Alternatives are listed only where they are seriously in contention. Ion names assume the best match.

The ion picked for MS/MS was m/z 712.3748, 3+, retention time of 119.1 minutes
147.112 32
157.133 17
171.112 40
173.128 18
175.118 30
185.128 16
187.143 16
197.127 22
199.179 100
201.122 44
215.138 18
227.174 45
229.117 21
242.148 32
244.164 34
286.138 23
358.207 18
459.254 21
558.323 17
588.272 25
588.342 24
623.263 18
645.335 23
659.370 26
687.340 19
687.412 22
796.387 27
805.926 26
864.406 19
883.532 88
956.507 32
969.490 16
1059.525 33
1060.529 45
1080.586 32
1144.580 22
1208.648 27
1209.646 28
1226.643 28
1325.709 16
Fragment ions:
147.112,y1
244.164,y2
358.207,y3
459.254,y4
558.323,y5
659.370,y6
1059.525,y10
623.263,b6
864.406,b8
Likeliest peptide: FTASTDIQIVGDDLTVTNPK (prob. 90%)
Calculated monoisotopic mass: 2134.0794 Da | Mass error: +10.9 ppm | Intensity explained: 19% | Cleavages seen: 9 of 19 | From protein: Beta-enolase (ENO3, A0A671TZ14) | Residues: 214-233 | Taxon: Sparus aurata | Observed mass: 2134.103 Da | Residues the ladder does not order: F1-D6, I7-Q8, I9-V10, G11-L14

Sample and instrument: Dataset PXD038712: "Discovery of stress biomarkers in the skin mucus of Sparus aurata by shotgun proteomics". Sample species: Sparus aurata. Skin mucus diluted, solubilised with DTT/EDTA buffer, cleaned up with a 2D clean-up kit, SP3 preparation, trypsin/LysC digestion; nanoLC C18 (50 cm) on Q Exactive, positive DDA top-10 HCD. Conditions of this sample: material: skin mucus; treatment: hypoxia. enzyme=trypsin. The mass spectrometer used for acquisition was Q Exactive.